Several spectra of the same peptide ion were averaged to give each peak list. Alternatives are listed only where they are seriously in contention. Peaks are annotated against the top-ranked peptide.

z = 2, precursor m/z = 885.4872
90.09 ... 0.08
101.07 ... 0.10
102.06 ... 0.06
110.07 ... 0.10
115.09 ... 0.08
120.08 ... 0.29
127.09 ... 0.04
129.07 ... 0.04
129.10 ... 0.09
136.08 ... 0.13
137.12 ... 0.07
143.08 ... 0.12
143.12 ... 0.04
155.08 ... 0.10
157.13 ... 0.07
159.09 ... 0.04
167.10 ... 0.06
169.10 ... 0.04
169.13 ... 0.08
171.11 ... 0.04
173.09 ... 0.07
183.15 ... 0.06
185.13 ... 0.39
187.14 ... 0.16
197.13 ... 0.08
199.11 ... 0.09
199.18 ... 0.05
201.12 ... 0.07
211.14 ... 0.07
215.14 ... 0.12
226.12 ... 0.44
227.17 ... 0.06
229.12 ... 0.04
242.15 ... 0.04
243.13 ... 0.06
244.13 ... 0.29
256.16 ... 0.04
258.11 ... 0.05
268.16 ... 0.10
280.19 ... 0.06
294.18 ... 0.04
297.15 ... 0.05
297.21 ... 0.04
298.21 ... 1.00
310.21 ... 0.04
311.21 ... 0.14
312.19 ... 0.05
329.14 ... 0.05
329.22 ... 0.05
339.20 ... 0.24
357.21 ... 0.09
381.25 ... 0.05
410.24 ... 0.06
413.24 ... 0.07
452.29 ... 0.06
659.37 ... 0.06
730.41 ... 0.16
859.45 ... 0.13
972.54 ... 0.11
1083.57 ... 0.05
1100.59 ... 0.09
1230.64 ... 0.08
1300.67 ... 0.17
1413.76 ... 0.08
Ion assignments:
101.07 → imm Q
102.06 → imm E
115.09 → a2
120.08 → imm F
143.08 → b2
155.08 → int. AT-H2O
173.09 → int. AT
185.13 → y1
187.14 → int. TI-CO
197.13 → int. TI-H2O
199.18 → int. IL-CO
201.12 → int. DL-CO
215.14 → int. TI
226.12 → b3-H2O
227.17 → int. IL
229.12 → int. DL
242.15 → int. QL
243.13 → int. LE
244.13 → b3
258.11 → int. EQ
298.21 → y2
329.14 → int. AEQ
329.22 → a4
339.20 → b4-H2O
357.21 → b4
413.24 → y3
452.29 → b5-H2O
659.37 → y5
730.41 → y6
859.45 → y7
972.54 → y8
1083.57 → y9-NH3
1100.59 → y9
1300.67 → y11
1413.76 → y12
Call: AATILAEQLEAFVDLR[+10.0083] (99%)
Modifications: a heavy SILAC label on R16
Chemical formula: C73[13C]6H130N16[15N]4O25
Matched intensity: 73%
Protein match: DNA-directed RNA polymerase subunit alpha (rpoA, P0A7Z4)
Taxon: Escherichia coli
Order taken from the database: A6-E7, F12-V13

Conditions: The analysed material came from Escherichia coli. Fragmentation used: HCD.